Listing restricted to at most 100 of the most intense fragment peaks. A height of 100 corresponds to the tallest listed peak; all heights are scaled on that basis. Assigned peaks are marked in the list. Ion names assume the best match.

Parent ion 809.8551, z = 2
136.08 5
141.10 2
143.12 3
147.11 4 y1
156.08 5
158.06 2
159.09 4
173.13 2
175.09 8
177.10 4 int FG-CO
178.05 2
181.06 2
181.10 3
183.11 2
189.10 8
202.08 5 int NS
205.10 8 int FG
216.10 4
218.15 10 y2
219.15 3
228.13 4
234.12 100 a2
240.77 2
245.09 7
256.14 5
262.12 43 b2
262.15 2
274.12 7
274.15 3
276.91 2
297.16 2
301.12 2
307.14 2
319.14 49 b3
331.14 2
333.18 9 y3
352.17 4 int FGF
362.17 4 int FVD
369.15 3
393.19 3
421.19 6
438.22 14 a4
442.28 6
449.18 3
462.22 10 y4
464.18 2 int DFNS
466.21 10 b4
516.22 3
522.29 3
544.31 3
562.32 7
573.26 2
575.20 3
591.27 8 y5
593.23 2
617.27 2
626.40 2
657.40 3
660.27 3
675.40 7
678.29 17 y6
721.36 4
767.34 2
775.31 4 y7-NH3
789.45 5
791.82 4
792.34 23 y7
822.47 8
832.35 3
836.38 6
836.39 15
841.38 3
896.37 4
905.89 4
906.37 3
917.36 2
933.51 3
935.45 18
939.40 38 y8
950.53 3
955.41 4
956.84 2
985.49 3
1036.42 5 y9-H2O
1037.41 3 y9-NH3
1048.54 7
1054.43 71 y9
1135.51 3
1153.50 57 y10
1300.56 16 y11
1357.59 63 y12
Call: [Carbamidomethyl]-GFGFVDFNSEEDAK 55%
Measured neutral mass: 1617.696 Da

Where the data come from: The sample originates from Mus musculus. Experimental condition: strain: EGFP-SSC cell line; material: spermatogonial stem cell lysate; treatment: H3K9me2 peptide bait; time: 48 h differentiation co-culture; extract: biotin-streptavidin peptide pull-down, on-bead digest. For digestion, trypsin was used. These spectra were measured on Orbitrap Fusion Lumos. Note that fragments of known charge are reported as if singly charged.